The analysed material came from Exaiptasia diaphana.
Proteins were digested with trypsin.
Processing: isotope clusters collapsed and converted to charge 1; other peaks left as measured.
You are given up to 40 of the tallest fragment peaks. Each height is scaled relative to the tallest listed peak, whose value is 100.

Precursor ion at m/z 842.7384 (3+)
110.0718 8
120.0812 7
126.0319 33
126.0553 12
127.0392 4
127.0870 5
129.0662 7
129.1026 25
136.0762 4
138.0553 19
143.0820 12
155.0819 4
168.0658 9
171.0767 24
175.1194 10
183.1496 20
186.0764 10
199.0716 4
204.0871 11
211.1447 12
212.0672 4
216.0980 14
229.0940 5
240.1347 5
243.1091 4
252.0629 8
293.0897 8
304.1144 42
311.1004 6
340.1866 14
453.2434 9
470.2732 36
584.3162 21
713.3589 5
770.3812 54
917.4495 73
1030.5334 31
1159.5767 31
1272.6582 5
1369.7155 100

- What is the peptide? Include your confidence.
  - TNNNNNDNQKPIEIFGENPPTR, 99%

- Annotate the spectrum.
  y1 = 175.1194 | y4 = 470.2732 | y5 = 584.3162 | y6 = 713.3589 | y7 = 770.3812 | y8 = 917.4495 | y9 = 1030.5334 | y10 = 1159.5767 | y11 = 1272.6582 | y12 = 1369.7155 | b2 = 216.0980 | y4-NH3 = 453.2434 | b2-NH3 = 199.0716 | int(PI-CO) = 183.1496 | int(PI) = 211.1447 | int(NN) = 229.0940 | int(NQ) = 243.1091 | int(PIE) = 340.1866 | imm F = 120.0812

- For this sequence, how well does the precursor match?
  Taking 842.7371 as the calculated m/z, the error equals +1.5 ppm.

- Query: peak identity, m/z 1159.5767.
  The peak at m/z 1159.5767 is y10: the last 10 residues (EIFGENPPTR), charge 1+.